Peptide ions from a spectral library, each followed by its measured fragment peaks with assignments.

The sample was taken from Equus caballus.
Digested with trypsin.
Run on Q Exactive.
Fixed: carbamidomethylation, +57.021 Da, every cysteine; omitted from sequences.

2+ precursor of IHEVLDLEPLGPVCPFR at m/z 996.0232
251.149,100.0 = b2
380.192,87.3 = b3
1042.546,81.8 = y9
166.061,50.5
110.071,48.3 = immonium H
159.091,29.1
1284.673,28.4 = y11
234.123,28.2
479.260,28.1 = b4
1399.704,26.0 = y12
267.108,23.3 = int. HE
1513.791,22.5 = y13 isotope
1512.785,20.0 = y13
1741.890,19.5 = y15 isotope
1171.588,19.2 = y10
138.055,18.8
195.076,15.9
1740.886,15.1 = y15
223.154,14.6 = a2
832.411,14.6 = y7
1612.859,14.4 = y14 isotope
707.368,14.1 = b6
348.167,13.6 = int. HEV-18
120.081,13.5 = immonium F
136.075,13.0
1611.844,12.1 = y14
175.118,12.0 = y1
366.175,11.0 = int. HEV
217.133,10.1
402.211,9.8 = y3-17
204.086,9.7
129.102,9.6
362.180,8.8 = b3-18
419.238,8.8 = y3
1025.522,8.2 = y9-17
328.113,8.2
178.133,8.0
594.287,7.9
775.387,7.8 = y6
168.065,7.7
394.171,7.6
201.123,7.5 = int. EV-28
346.123,7.1
836.410,7.1
229.117,7.1 = int. EV
579.268,7.1 = y4
949.493,6.8 = b8
126.055,6.7
213.086,6.5
243.116,6.2
592.342,6.2 = b5
249.098,4.0 = int. HE-18
451.265,4.0 = a4
239.113,4.0 = int. HE-28
451.884,3.9
Match probability: 99%

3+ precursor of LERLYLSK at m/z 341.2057
209.103,100.0
288.202,90.4
129.102,60.5 = y1-18
175.118,55.9
136.075,47.1 = immonium Y
130.086,46.0 = y1-17
234.144,38.2 = y2
147.112,37.6 = y1
102.055,34.4 = immonium E
562.296,31.7 = int. ERLY
192.076,29.5
377.192,29.2
647.385,27.0 = a5
399.233,24.3 = b3
110.071,24.1
403.228,21.6
181.108,17.3
269.123,17.0
534.302,17.0
169.097,16.6
675.379,16.0 = b5
286.150,15.7
201.123,15.4
158.092,15.1
263.113,13.7
306.155,13.3
216.133,12.5 = y2-18
371.239,11.6 = a3
514.260,11.5
166.061,11.4
271.175,9.9
209.133,9.5
141.102,9.4
112.087,9.0 = immonium R-17
532.271,8.9
115.086,8.5
136.086,8.5
734.416,8.3
382.207,8.0 = b3-17
277.165,8.0
324.196,7.5
156.113,7.5
116.070,7.0
349.197,6.9
235.118,6.2
199.107,6.1
347.227,5.9 = y3
215.138,5.9 = a2
282.180,5.9
249.159,5.7
175.102,5.5
762.410,5.3
454.762,5.1 = y7^2
288.145,5.0
120.081,4.8
490.276,4.8
251.113,4.5
433.254,4.4 = int. RLY
101.107,4.1 = immonium K
268.139,4.0
253.165,4.0
187.143,3.9
518.343,3.8
364.198,3.8
Match probability: 99%

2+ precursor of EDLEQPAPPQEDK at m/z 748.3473
713.343,100.0 = y6
245.077,44.6 = b2
129.102,37.1 = y1-18
147.112,28.3 = y1
260.196,23.6
881.432,22.7 = y8
616.293,20.4 = y5
110.071,19.7
216.097,18.9
358.160,18.0 = b3
243.133,17.8 = int. LE
201.123,16.1
Match probability: 99%

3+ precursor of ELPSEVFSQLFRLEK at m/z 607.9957
215.138,100.0 = a2
120.081,50.7 = immonium F
197.128,37.1
314.134,36.8 = int. PSE
217.081,36.6 = int. SE
1020.579,31.3 = y8
1167.649,30.4 = y9
296.123,29.5 = int. PSE-18
157.097,28.0 = int. PS-28
185.091,24.9 = int. PS
147.112,23.4 = y1
129.102,21.8 = y1-18
102.055,20.5 = a1
692.406,20.2 = y5
167.081,17.6 = int. PS-18
805.491,17.0 = y6
413.202,16.1 = int. PSEV
130.086,15.4 = y1-17
316.149,14.4 = int. SEV
136.075,13.9
201.123,12.5 = int. EV-28
129.066,11.2
933.548,11.0 = y7
551.287,10.8
545.340,10.0 = y4
199.180,9.8
189.086,9.7 = int. SE-28
101.071,9.4 = immonium Q
385.207,9.1
584.327,8.7 = y9^2
170.117,8.5
243.133,7.9 = b2
141.065,7.9
1266.717,7.7 = y10
741.899,7.6 = y12^2
219.149,7.5 = int. VF-28
170.096,7.0
394.251,6.7
552.299,6.6
225.123,6.4 = b2-18
229.118,6.2 = int. EV
227.174,6.2
564.312,5.9
1482.791,5.9 = y12
510.795,5.6 = y8^2
892.484,5.5
247.143,5.3 = int. VF
249.159,5.3
169.133,5.2
1039.553,5.0
216.097,4.9 = int. SQ
243.116,4.7
634.364,4.7
306.116,4.3
1150.627,4.2 = y9-17
258.144,4.1 = y2-18
1022.571,4.0
916.521,4.0 = y7-17
276.154,4.0 = y2
183.112,3.9
203.138,3.9
305.112,3.7
677.395,3.7
143.117,3.7
Match probability: 99%

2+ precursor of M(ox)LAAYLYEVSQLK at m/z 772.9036
233.131,100.0 = a2
261.126,98.4 = b2
136.075,75.6 = immonium Y
332.163,74.6 = b3
169.133,73.5
120.081,67.1
197.128,49.0 = b2-64
293.112,46.8 = int. YE
357.248,45.2
129.102,40.3 = y1-18
268.165,39.8 = b3-64
475.286,39.5 = y4
147.112,38.5 = y1
240.133,26.4
319.127,25.3
260.196,24.8 = y2
277.154,20.8 = int. YL
216.097,20.7 = int. SQ
235.107,18.8 = int. AY
183.149,18.7
211.143,17.7
866.459,17.7 = y7
979.541,16.2 = y8
130.086,16.0 = y1-17
265.117,15.8 = int. YE-28
406.196,15.4 = int. LYE
249.159,14.8 = int. YL-28
173.128,14.8
574.353,14.6 = y5
110.071,13.8
207.112,12.9 = int. AY-28
141.102,12.8
348.191,12.6 = int. AYL
124.112,11.9
201.123,11.8 = int. EV-28
703.395,11.2 = y6
306.144,11.1 = int. AAY
101.071,10.8 = immonium Q
243.116,10.8 = b2-18
371.229,10.2 = y3-17
296.123,9.1
403.199,9.1 = b4
233.164,9.0
213.086,8.8
226.118,8.5
130.032,8.4
170.096,8.3
419.228,8.3 = int. LAAY
1213.640,7.9 = y10
329.181,7.5 = int. SQL
266.149,7.4
229.118,7.4 = int. EV
143.118,7.3
339.202,7.0 = b4-64
102.055,7.0 = immonium E
388.254,7.0 = y3
234.145,6.8
370.244,6.7 = y3-18
429.212,6.4
569.257,6.3 = int. YLYE
183.113,6.2
314.133,5.8
187.143,5.7
284.159,5.6
Match probability: 99%